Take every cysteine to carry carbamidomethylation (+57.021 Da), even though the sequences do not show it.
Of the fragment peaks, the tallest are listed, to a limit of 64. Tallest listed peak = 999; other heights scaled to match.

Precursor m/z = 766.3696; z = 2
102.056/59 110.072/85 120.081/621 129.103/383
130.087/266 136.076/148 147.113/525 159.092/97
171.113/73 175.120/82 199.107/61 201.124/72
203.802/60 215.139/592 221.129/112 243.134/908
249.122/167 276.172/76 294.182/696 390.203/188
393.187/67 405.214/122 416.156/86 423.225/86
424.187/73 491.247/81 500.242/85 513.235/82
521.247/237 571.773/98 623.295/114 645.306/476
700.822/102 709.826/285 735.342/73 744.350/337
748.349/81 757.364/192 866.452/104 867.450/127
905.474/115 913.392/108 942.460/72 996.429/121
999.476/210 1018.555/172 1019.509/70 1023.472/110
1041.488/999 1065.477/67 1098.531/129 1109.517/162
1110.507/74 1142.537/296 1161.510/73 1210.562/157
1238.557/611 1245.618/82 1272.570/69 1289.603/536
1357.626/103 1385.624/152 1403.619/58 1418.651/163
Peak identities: immonium E (102.06), immonium F (120.08), y1-18 (129.10), y1-17 (130.09), y1 (147.11), internal TP-28 (171.11), internal TP (199.11), a2 (215.14), internal FT-28 (221.13), b2 (243.13), internal FT (249.12), y2-18 (276.17), y2 (294.18), b3 (390.20), y3-18 (405.21), y3 (423.23), b4 (491.25), y8^2 (521.25), y9^2 (571.77), y10^2 (645.31), y11-18^2 (700.82), y11^2 (709.83), precursor-18^2 (757.36), y8-18 (1023.47), y8 (1041.49), b9 (1109.52), y9 (1142.54), a10 (1210.56), b10 (1238.56), y10-17 (1272.57), y10 (1289.60), a11 (1357.63), b11 (1385.62), y11 (1418.65)
First choice: IEFTPEQIEEFK with a sodium ion in place of a proton (+21.982 Da) (unlocalised), 0.90
Protein's organism: Homo sapiens
Precursor neutral mass: 1530.725 Da

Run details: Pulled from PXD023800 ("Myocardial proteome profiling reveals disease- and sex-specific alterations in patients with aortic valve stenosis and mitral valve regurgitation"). organism=Homo sapiens. Recorded for this sample: run type: pooled QC; method: Q Exactive HF-X, label-free data-dependent acquisition, unfractionated. Digestion: trypsin. Method used for fragmentation: HCD.